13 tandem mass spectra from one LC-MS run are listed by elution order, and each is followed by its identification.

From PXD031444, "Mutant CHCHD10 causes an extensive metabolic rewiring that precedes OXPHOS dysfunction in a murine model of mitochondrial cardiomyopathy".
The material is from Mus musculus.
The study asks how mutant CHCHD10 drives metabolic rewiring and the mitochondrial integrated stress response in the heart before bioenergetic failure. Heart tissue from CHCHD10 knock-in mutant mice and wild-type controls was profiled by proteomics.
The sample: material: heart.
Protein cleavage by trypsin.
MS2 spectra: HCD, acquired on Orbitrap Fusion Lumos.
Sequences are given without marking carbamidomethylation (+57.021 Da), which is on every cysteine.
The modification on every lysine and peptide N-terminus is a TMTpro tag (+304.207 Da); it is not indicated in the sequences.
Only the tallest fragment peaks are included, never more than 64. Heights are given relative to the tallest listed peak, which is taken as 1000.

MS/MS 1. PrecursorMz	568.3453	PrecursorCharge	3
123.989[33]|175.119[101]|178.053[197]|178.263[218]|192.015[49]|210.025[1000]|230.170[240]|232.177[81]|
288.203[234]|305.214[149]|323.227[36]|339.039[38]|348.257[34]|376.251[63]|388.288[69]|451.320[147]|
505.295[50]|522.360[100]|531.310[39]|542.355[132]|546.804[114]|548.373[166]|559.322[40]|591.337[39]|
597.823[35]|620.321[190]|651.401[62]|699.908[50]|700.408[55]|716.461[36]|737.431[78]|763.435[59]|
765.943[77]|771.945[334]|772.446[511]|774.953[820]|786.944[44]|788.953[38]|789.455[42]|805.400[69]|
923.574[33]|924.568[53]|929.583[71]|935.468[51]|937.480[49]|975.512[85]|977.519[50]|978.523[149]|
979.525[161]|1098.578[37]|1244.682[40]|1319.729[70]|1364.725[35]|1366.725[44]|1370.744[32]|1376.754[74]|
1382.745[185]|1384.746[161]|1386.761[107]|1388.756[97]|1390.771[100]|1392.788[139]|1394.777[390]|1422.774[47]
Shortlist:
1. AEDKEAK | probable
Formula: C56[13C]21H130N12[15N]6O23
Precursor mass error: +3.4 ppm
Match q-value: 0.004
Peak labels:
- 305.214: cleaved tag
- 348.257: a1
- 376.251: b1
- 451.320: y1
- 505.295: b2
- 522.360: y2
- 542.355: y4 2+
- 591.337: b5 2+
- 620.321: b3
- 651.401: y3

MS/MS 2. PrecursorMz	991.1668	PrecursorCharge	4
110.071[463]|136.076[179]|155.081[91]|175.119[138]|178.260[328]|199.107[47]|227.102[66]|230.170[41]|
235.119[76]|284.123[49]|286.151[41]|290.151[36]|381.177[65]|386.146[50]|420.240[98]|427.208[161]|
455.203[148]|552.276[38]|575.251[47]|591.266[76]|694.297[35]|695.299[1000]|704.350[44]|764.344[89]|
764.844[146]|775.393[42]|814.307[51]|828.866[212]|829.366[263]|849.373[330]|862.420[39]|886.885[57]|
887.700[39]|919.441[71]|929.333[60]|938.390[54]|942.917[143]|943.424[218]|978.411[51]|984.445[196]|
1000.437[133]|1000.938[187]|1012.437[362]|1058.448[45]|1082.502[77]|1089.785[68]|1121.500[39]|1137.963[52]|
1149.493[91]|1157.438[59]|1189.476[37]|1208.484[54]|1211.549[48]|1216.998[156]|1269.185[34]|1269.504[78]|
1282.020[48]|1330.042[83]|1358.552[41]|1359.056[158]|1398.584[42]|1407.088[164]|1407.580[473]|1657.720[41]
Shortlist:
1. DCDPGYHPGPEGTCDDIDECREYGSAICGAQR | confident
Formula: C154[13C]7H242N46[15N]2O61S4
Precursor mass error: +0.3 ppm
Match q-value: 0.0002
From protein: Latent-transforming growth factor beta-binding protein 4 (Ltbp4, Q8K4G1)
Peak labels:
- 110.071: immonium H
- 136.076: immonium Y
- 155.081: internal-PG
- 175.119: y1
- 199.107: internal-PE-CO
- 227.102: internal-PE
- 235.119: internal-HP
- 284.123: internal-GPE
- 286.151: y2-NH3
- 381.177: internal-PGPE
- 420.240: b1
- 455.203: internal-PGYH
- 552.276: a2
- 575.251: b7 2+
- 591.266: y5
- 695.299: b3
- 704.350: y6
- 764.344: y13 2+
- 764.844: y13 2+ 13C
- 775.393: y7
- 828.866: y14 2+
- 829.366: y14 2+ 13C
- 849.373: b5
- 862.420: y8
- 919.441: y9
- 938.390: y25 3+
- 942.917: y16 2+
- 943.424: y16 2+ 13C
- 984.445: a6
- 1000.437: y17 2+
- 1000.938: y17 2+ 13C
- 1012.437: b6
- 1082.502: y10
- 1089.785: y29 3+
- 1121.500: a7
- 1137.963: y19 2+
- 1149.493: b7
- 1208.484: y21-NH3 2+
- 1211.549: y11
- 1216.998: y21 2+
- 1330.042: y23 2+
- 1358.552: y24 2+
- 1407.088: y25 2+
- 1407.580: y25 2+ 13C

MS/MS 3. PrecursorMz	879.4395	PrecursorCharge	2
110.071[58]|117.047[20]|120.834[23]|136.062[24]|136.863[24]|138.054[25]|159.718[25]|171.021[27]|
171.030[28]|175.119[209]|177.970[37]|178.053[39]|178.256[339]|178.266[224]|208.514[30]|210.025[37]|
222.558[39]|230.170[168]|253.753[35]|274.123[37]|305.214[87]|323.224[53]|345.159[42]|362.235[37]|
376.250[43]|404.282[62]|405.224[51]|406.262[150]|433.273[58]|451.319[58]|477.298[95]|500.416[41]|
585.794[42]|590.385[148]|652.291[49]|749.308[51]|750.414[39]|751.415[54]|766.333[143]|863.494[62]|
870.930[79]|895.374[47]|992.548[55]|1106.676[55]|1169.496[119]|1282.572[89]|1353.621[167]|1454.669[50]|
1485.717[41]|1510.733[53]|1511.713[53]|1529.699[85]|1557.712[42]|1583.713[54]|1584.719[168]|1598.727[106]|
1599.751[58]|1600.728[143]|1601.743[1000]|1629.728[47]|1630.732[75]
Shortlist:
1. TAICIENSCMVR | confident
Formula: C65[13C]7H125N19[15N]2O23S3
Precursor mass error: +2.8 ppm
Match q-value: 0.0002
From protein: Periostin (Postn, Q62009)
Peak labels:
- 175.119: y1
- 305.214: cleaved tag
- 345.159: internal-AIC
- 405.224: y3
- 406.262: b1
- 477.298: b2
- 590.385: b3
- 652.291: y5
- 749.308: y6-NH3
- 750.414: b4
- 766.333: y6
- 863.494: b5
- 870.930: prec-NH3 2+
- 895.374: y7
- 992.548: b6

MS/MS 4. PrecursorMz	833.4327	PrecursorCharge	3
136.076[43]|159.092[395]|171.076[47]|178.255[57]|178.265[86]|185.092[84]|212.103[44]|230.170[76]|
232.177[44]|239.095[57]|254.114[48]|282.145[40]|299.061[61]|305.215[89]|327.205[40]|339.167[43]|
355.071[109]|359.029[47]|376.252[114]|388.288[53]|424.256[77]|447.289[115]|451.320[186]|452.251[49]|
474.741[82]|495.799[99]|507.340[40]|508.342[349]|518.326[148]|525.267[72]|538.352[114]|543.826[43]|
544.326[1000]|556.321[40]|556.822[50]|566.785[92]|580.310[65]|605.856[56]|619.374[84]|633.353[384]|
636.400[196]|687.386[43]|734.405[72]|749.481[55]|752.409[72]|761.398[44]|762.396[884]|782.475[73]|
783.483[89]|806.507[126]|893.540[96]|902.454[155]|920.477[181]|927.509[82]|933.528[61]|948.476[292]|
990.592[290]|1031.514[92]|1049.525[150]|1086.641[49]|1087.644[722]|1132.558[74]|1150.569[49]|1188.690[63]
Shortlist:
1. AAADEWTTCTPPSGLQGK | confident
Formula: C96[13C]14H174N24[15N]4O35S
Precursor mass error: -0.2 ppm
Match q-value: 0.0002
From protein: Titin (Ttn, A2ASS6)
Peak labels:
- 159.092: immonium W
- 185.092: internal-PS
- 282.145: internal-PPS
- 305.215: cleaved tag
- 339.167: internal-PPSG
- 376.252: b1
- 447.289: b2
- 451.320: y1
- 452.251: internal-PPSGL
- 495.799: y7 2+
- 508.342: y2
- 518.326: b3
- 544.326: y8 2+
- 580.310: internal-PPSGLQ
- 619.374: y3-NH3
- 633.353: b4
- 636.400: y3
- 734.405: a5
- 749.481: y4
- 762.396: b5
- 806.507: y5
- 893.540: y6
- 920.477: a6
- 948.476: b6
- 990.592: y7
- 1031.514: b7-H2O
- 1049.525: b7
- 1087.644: y8
- 1132.558: b8-H2O
- 1150.569: b8
- 1188.690: y9

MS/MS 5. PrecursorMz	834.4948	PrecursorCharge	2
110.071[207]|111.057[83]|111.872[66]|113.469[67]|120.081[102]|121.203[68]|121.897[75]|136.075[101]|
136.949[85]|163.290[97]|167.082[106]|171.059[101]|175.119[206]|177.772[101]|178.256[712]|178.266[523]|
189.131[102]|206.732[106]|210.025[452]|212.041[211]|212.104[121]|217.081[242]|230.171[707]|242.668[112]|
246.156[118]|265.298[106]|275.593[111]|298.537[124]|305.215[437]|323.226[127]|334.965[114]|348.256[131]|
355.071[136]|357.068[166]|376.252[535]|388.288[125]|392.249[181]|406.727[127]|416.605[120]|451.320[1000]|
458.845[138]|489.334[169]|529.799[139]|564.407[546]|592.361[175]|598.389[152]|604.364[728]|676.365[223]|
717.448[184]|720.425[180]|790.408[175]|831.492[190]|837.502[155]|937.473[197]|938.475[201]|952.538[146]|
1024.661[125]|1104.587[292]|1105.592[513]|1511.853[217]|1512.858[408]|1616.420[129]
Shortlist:
1. AIDINSADIK | confident
Formula: C61[13C]14H128N14[15N]4O23
Precursor mass error: -0.0 ppm
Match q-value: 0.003
From protein: Protein unc-45 homolog B (Unc45b, Q8CGY6)
Peak labels:
- 305.215: cleaved tag
- 348.256: a1
- 376.252: b1
- 451.320: y1
- 489.334: b2
- 564.407: y2
- 604.364: b3
- 717.448: b4
- 831.492: b5
- 837.502: y5
- 1104.587: b8

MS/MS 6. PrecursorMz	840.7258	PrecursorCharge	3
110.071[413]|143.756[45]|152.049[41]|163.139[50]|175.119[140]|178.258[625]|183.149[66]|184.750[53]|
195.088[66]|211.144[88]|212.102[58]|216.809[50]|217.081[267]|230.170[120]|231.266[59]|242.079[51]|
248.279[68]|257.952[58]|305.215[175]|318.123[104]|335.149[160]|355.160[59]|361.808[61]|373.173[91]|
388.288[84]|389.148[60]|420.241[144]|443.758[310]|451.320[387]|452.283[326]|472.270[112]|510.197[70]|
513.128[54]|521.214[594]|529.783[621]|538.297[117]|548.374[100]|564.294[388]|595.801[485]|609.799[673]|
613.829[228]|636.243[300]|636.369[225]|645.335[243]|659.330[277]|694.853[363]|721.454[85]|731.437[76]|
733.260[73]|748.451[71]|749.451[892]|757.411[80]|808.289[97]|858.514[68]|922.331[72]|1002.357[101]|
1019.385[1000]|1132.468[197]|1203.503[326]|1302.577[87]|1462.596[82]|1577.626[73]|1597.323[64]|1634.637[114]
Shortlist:
1. FPSLHGDCVALPNGDDGECR | confident
Formula: C99[13C]7H163N29[15N]2O36S2
Precursor mass error: +2.4 ppm
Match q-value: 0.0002
From protein: Kininogen-1 (Kng1, O08677)
Peak labels:
- 110.071: immonium H
- 175.119: y1
- 183.149: internal-LP-CO
- 195.088: internal-HG
- 211.144: internal-LP
- 212.102: internal-PN
- 305.215: cleaved tag
- 318.123: y2-NH3
- 335.149: y2
- 443.758: b5 2+
- 452.283: b1
- 472.270: b6 2+
- 510.197: y9 2+
- 521.214: y4
- 529.783: b7 2+
- 609.799: b8 2+
- 636.243: y5
- 636.369: b3
- 659.330: b9 2+
- 694.853: b10 2+
- 721.454: a4
- 731.437: b4-H2O
- 733.260: y6-H2O
- 749.451: b4
- 808.289: y7
- 922.331: y8
- 1002.357: y9-NH3
- 1019.385: y9
- 1132.468: y10
- 1203.503: y11
- 1302.577: y12
- 1462.596: y13
- 1577.626: y14
- 1634.637: y15

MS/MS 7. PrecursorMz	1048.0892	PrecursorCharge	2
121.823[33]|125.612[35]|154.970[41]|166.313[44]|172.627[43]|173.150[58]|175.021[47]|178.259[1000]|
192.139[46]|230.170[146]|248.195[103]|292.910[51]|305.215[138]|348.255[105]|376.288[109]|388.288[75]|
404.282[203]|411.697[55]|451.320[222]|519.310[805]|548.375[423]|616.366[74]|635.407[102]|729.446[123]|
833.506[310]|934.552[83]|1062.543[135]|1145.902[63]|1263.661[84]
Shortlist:
1. VDPIMSDVTPTSPK | confident
Formula: C80[13C]14H157N17[15N]4O29S
Precursor mass error: +5.3 ppm
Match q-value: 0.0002
From protein: Nascent polypeptide-associated complex subunit alpha, muscle-specific form (Naca, P70670)
Peak labels:
- 305.215: cleaved tag
- 376.288: a1
- 404.282: b1
- 451.320: y1
- 519.310: b2
- 548.375: y2
- 616.366: b3
- 635.407: y3
- 729.446: b4
- 833.506: y5
- 934.552: y6
- 1062.543: b7

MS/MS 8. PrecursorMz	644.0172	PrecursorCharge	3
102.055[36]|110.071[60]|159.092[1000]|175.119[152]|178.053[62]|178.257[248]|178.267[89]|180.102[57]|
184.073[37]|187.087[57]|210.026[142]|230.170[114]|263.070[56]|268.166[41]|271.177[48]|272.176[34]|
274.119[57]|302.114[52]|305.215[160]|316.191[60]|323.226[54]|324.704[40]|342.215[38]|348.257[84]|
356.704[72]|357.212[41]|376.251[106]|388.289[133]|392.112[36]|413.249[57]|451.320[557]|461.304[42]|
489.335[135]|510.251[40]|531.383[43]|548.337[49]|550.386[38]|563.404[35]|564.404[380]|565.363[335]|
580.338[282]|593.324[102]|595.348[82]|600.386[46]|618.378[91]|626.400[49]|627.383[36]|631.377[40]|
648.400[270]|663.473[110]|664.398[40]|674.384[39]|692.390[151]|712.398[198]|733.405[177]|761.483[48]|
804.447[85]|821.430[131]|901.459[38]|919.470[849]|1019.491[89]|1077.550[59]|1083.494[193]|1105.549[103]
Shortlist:
1. AIEDADWIM[+15.9949]NK | probable
Formula: C73[13C]14H138N16[15N]4O26S
Precursor mass error: +7.0 ppm
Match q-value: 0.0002
From protein: LYR motif-containing protein 9 (Lyrm9, Q3UN90)
Peak labels:
- 102.055: immonium E
- 159.092: immonium W
- 274.119: internal-DW-CO
- 302.114: internal-DW
- 305.215: cleaved tag
- 324.704: y3-CH4SO 2+
- 348.257: a1
- 356.704: y3 2+
- 376.251: b1
- 413.249: y4 2+
- 451.320: y1
- 489.335: b2
- 548.337: y2-NH3
- 565.363: y2
- 618.378: b3
- 648.400: y3-CH4SO
- 712.398: y3
- 733.405: b4
- 761.483: y4-CH4SO
- 804.447: b5
- 901.459: b6-H2O
- 919.470: b6
- 1077.550: a7
- 1105.549: b7

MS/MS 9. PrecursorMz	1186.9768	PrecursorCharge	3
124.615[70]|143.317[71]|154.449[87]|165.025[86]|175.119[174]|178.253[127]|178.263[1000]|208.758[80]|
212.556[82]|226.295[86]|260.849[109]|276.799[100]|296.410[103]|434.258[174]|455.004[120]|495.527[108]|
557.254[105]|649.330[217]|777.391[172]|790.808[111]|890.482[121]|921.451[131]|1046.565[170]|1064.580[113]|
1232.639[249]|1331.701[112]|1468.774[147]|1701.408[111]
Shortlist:
1. ETQEELGLEVPKEHVWGVLQPVYDR | probable
Formula: C149[13C]14H254N36[15N]4O48
Precursor mass error: +2.0 ppm
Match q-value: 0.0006
From protein: Mitochondrial coenzyme A diphosphatase NUDT8 (Nudt8, Q9CR24)
Peak labels:
- 175.119: y1
- 434.258: b1
- 649.330: y5
- 777.391: y6
- 890.482: y7
- 921.451: b5
- 1046.565: y9
- 1232.639: y10
- 1331.701: y11
- 1468.774: y12

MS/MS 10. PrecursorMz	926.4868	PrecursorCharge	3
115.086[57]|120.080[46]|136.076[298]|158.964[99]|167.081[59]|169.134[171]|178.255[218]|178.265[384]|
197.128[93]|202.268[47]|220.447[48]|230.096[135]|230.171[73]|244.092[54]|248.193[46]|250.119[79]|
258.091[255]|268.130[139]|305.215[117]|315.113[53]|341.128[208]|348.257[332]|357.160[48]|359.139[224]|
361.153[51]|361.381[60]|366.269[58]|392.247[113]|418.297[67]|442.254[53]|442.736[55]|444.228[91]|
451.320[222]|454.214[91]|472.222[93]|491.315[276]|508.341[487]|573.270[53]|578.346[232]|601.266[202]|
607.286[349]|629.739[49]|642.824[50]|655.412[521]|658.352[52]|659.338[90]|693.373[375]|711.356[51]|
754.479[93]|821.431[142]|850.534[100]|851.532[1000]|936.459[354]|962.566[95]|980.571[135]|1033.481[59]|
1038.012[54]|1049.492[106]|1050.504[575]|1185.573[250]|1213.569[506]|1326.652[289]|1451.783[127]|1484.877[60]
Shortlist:
1. SVSDQDNYIPCTLEPVFGK | confident
Formula: C111[13C]14H195N25[15N]4O39S
Precursor mass error: +5.3 ppm
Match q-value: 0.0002
From protein: Dysferlin (Dysf, Q9ESD7)
Peak labels:
- 120.080: immonium F
- 136.076: immonium Y
- 169.134: internal-PV-CO
- 197.128: internal-PV
- 230.096: internal-PC-CO
- 244.092: internal-DQ
- 258.091: internal-PC
- 305.215: cleaved tag
- 341.128: internal-PCT-H2O
- 359.139: internal-PCT
- 392.247: b1
- 451.320: y1
- 472.222: internal-IPCT
- 491.315: b2
- 508.341: y2
- 578.346: b3
- 601.266: internal-PCTLE
- 655.412: y3
- 693.373: b4
- 754.479: y4
- 821.431: b5
- 851.532: y5
- 936.459: b6
- 962.566: y6-H2O
- 980.571: y6
- 1033.481: b7-NH3
- 1050.504: b7
- 1185.573: a8
- 1213.569: b8
- 1326.652: b9
- 1451.783: y10

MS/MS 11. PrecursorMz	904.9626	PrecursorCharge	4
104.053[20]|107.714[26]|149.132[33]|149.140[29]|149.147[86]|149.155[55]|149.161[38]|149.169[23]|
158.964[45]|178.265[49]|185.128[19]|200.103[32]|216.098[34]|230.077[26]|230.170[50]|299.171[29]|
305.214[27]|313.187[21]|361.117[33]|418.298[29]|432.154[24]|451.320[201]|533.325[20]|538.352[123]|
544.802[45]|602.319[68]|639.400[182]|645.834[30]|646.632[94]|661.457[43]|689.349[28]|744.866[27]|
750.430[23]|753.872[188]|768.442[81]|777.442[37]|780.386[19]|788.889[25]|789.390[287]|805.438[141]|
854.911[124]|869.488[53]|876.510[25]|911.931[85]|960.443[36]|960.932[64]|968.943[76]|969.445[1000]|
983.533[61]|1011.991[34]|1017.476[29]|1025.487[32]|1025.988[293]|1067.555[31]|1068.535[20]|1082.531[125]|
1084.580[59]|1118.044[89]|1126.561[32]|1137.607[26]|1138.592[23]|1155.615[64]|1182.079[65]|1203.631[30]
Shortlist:
1. ILGRNDDDSSEAMNDILAQVATNTETSK | confident
Formula: C137[13C]14H252N38[15N]4O57S
Precursor mass error: +0.8 ppm
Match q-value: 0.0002
From protein: AP-1 complex subunit gamma-1 (Ap1g1, P22892)
Peak labels:
- 104.053: immonium M
- 185.128: internal-LA
- 200.103: internal-AQ
- 216.098: internal-TN
- 230.077: internal-ND
- 299.171: internal-AQV
- 305.214: cleaved tag
- 313.187: internal-LAQ
- 361.117: internal-MND
- 418.298: b1
- 432.154: internal-AMND
- 451.320: y1
- 538.352: y2
- 544.802: b7 2+
- 602.319: b8 2+
- 639.400: y3
- 645.834: b9 2+
- 689.349: b10 2+
- 744.866: b11-H2O 2+
- 750.430: y4-H2O
- 753.872: b11 2+
- 768.442: y4
- 780.386: b12-H2O 2+
- 789.390: b12 2+
- 854.911: b13 2+
- 869.488: y5
- 911.931: b14 2+
- 960.443: b15-H2O 2+
- 960.932: b15-NH3 2+
- 969.445: b15 2+
- 983.533: y6
- 1017.476: b16-NH3 2+
- 1025.988: b16 2+
- 1067.555: y7-NH3
- 1082.531: b17 2+
- 1084.580: y7
- 1118.044: b18 2+
- 1137.607: y8-H2O
- 1138.592: y8-NH3
- 1155.615: y8
- 1182.079: b19 2+
- 1203.631: b8

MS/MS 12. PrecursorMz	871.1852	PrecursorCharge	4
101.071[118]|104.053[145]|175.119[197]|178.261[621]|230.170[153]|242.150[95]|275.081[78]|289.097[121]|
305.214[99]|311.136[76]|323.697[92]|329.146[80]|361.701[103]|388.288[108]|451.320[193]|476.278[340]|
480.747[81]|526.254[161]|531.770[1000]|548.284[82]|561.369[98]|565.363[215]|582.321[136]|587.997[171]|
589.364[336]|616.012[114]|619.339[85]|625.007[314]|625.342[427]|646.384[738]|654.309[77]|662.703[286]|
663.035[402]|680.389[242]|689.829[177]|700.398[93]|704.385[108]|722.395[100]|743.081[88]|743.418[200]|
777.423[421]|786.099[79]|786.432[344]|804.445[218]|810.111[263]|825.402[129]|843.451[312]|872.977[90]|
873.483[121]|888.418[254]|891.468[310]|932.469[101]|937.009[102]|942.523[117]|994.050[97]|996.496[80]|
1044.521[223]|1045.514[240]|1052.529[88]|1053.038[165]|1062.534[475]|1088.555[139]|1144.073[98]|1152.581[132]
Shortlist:
1. GNLGMNCQQALQTLIQETDPGADYRIDR | probable
Formula: C139[13C]7H238N42[15N]2O50S2
Precursor mass error: +1.9 ppm
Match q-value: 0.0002
From protein: Golgi apparatus protein 1 (Glg1, Q61543)
Peak labels:
- 101.071: immonium Q
- 104.053: immonium M
- 175.119: y1
- 305.214: cleaved tag
- 361.701: y5 2+
- 476.278: b2
- 531.770: y9 2+
- 548.284: internal-DYRI
- 561.369: a3
- 589.364: b3
- 646.384: b4
- 704.385: y5-H2O
- 722.395: y5
- 777.423: b5
- 891.468: b6
- 1044.521: y9-H2O
- 1045.514: y9-NH3
- 1052.529: y18 2+
- 1053.038: y18 2+ 13C
- 1062.534: y9

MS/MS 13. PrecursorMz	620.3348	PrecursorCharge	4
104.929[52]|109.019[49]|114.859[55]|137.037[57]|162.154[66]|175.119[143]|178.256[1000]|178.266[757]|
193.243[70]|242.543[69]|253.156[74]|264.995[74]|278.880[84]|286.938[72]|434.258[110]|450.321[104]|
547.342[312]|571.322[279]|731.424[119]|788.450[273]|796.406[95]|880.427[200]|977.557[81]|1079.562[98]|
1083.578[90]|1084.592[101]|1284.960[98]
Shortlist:
1. ELPSGVEELLNLGHDPLADR | probable
Formula: C102[13C]7H177N27[15N]2O36
Precursor mass error: +0.6 ppm
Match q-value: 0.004
From protein: Major vault protein (Mvp, Q9EQK5)
Peak labels:
- 175.119: y1
- 434.258: b1
- 547.342: b2
- 571.322: y5
- 731.424: b4
- 788.450: b5
- 796.406: y14 2+
- 880.427: y8